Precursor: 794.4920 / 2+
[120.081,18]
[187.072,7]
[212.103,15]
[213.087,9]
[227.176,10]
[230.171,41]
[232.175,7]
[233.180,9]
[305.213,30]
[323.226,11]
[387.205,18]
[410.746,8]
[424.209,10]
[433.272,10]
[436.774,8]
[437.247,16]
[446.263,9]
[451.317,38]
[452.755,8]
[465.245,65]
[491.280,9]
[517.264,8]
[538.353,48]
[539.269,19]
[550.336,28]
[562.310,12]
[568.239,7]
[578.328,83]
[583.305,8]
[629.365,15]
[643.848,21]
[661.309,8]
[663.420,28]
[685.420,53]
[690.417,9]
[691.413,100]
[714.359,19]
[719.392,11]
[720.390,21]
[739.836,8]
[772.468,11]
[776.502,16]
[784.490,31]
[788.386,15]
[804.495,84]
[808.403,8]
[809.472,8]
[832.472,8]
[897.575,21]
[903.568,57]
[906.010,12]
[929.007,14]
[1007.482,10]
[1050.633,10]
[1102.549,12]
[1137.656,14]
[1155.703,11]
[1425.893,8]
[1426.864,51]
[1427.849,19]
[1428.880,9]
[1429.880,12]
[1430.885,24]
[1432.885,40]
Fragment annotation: 691.413 -> b3 | 804.495 -> b4 | 578.328 -> b2 | 465.245 -> b1 | 903.568 -> b5 | 685.420 -> y3 | 538.353 -> y2 | 451.317 -> y1 | 784.490 -> y4 | 305.213 -> whole tag | 550.336 -> a2 | 663.420 -> a3 | 897.575 -> y5 | 120.081 -> imm(F) | 776.502 -> a4 | 437.247 -> a1 | 1137.656 -> b7 | 227.176 -> int(LL) | 1050.633 -> b6
Candidate: (+304.21)-C(+57.02)LLIVFSK(+304.21)
Probability correct: 99%
Not ruled out: none found
PTMs: a TMTpro tag on the N-terminus, carbamidomethylation on C1 and a TMTpro tag on K8; Molecular formula: C62[13C]14H128N12[15N]4O17S; Cleavages seen: 7 of 7; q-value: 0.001; Precursor neutral mass: 1586.969 Da

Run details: Sampled organism(s): Homo sapiens. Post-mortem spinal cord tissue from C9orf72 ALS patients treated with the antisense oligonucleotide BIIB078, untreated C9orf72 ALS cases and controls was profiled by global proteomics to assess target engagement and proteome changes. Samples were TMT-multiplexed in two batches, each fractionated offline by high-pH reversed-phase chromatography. Enzyme used for proteolysis: trypsin. The spectra come from Orbitrap Astral, and fragmentation was by HCD.